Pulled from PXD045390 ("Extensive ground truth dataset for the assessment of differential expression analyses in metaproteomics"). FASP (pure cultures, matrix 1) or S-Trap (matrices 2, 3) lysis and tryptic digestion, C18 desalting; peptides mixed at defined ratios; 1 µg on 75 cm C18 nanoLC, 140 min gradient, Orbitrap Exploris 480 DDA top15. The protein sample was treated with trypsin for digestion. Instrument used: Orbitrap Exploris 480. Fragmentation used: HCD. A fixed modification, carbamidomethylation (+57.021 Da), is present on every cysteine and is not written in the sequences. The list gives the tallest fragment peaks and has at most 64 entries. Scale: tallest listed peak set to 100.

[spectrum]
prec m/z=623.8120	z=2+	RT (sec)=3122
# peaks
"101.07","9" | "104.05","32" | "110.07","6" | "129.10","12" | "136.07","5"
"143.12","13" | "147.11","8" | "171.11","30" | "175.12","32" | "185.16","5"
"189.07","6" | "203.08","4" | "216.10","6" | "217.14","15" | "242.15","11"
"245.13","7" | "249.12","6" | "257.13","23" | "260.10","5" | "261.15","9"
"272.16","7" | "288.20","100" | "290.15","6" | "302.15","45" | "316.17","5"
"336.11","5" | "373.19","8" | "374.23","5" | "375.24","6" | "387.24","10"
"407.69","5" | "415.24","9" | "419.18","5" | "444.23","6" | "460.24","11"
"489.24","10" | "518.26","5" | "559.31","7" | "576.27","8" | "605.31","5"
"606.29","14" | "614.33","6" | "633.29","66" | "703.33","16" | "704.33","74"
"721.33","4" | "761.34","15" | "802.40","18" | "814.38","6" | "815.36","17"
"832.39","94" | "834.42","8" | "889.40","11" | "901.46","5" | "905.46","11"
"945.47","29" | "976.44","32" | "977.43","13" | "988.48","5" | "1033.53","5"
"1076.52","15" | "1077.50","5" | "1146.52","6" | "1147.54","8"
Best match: VAMIQAGSGAADR
P(correct): 0.99
Alternative assignments: -
Formula: C50H87N17O18S
Theoretical neutral mass: 1245.6136 Da
Share of listed intensity explained: 59%
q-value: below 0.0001
Neutral mass: 1245.609 Da
Stretches of unproven order: G9-A11
Ion assignments: 101.07: imm Q, 104.05: imm M, 143.12: a2, 171.11: b2, 175.12: y1, 203.08: internal-AM, 216.10: internal-AGS, 217.14: internal-MI-CO, 242.15: internal-IQ, 245.13: internal-MI, 290.15: y2, 302.15: b3, 316.17: internal-AMI, 373.19: internal-MIQ, 387.24: a4, 407.69: y9-H2O^2+, 415.24: b4, 444.23: internal-AMIQ, 489.24: y5, 576.27: y6, 614.33: b6, 633.29: y7, 704.33: y8, 814.38: y9-H2O, 815.36: y9-NH3, 832.39: y9, 945.47: y10, 1076.52: y11, 1147.54: y12